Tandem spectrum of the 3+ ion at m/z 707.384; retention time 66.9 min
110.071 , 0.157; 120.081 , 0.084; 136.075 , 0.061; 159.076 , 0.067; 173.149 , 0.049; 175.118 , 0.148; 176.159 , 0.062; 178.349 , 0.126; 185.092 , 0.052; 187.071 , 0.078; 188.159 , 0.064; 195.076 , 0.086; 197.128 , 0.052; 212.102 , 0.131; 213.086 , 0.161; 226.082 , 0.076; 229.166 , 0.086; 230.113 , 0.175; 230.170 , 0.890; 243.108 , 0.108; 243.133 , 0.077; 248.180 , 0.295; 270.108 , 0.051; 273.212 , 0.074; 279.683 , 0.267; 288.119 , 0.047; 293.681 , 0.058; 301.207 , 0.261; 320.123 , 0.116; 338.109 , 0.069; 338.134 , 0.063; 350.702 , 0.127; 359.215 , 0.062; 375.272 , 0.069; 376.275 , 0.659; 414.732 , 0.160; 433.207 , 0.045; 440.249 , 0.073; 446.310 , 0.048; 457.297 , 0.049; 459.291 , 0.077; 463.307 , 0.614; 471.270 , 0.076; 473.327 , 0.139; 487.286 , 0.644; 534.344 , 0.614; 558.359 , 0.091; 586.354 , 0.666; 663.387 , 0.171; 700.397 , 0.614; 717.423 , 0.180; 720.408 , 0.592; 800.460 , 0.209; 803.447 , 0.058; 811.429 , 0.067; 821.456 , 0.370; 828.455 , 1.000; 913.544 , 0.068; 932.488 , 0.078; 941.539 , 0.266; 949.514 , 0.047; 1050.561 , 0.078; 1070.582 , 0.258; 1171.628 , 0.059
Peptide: [TMT6plex]-AWVNQLETQTGEASK[TMT6plex]
Confidence: 0.99
Lower-ranked matches: n/a
PTMs: a TMT 6/10/11-plex tag on the N-terminus and a TMT 6/10/11-plex tag on K15; Chemical formula: C87[13C]8H152N22[15N]2O30; Intensity explained: 75%; Precursor neutral mass: 2119.130 Da; Residues whose order the peaks leave open: none
Peak assignments:
159.076  int(TG)
187.071  int(GE)
212.102  int(TQ-H2O)
230.113  int(TQ)
230.170  intact tag
243.108  int(NQ)
243.133  int(LE)
270.108  int(TGE-H2O)
273.212  a1
288.119  int(TGE)
301.207  b1
376.275  y1
459.291  a2
463.307  y2
487.286  b2
534.344  y3
558.359  a3
586.354  b3
663.387  y4
700.397  b4
720.408  y5
800.460  a5
803.447  y6-H2O
811.429  b5-NH3
821.456  y6
828.455  b5
913.544  a6
932.488  y7-NH3
941.539  b6
949.514  y7
1050.561  y8
1070.582  b7
1171.628  b8

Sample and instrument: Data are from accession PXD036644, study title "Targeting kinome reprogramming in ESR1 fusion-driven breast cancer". Organisms in this study: Homo sapiens and Mus musculus. Sample details: material: patient-derived xenograft tumor; clinical group: ER-positive breast cancer; fraction: 04. The digest was prepared with trypsin. The measurements used LTQ Orbitrap as the mass spectrometer and HCD for fragmentation.